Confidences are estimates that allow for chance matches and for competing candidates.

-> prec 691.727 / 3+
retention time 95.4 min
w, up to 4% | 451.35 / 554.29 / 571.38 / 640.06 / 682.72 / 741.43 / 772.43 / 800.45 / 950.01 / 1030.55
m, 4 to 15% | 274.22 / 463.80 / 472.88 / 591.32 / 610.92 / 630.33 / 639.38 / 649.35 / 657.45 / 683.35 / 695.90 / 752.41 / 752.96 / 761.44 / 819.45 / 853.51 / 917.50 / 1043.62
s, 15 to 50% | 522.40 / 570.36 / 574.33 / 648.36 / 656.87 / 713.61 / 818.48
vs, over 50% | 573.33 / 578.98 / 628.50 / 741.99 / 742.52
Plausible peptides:
1) (+304.21)-FGPGESVEIGLLPIGGAR (prob. 0.60)
Precursor neutral mass: 2072.159 Da
Fragment annotation: y6 at 570.36; y7 at 683.35; y9 at 853.51; b9++ at 610.92; b10++ at 639.38; b11++ at 695.90; b12++ at 752.41; b17++ at 950.01; b10-H2O++ at 630.33; y6 isotope at 571.38

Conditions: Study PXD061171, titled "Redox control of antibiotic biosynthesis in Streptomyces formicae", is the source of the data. The sample derives from Streptomyces formicae. Experimental condition: material: whole-cell biomass; medium: SFM agar; time: 5 days growth. Enzyme used for proteolysis: trypsin. Mass spectrometer: Orbitrap Eclipse. Fragmentation method: CID. Expect fragment mass errors of up to 0.5 m/z.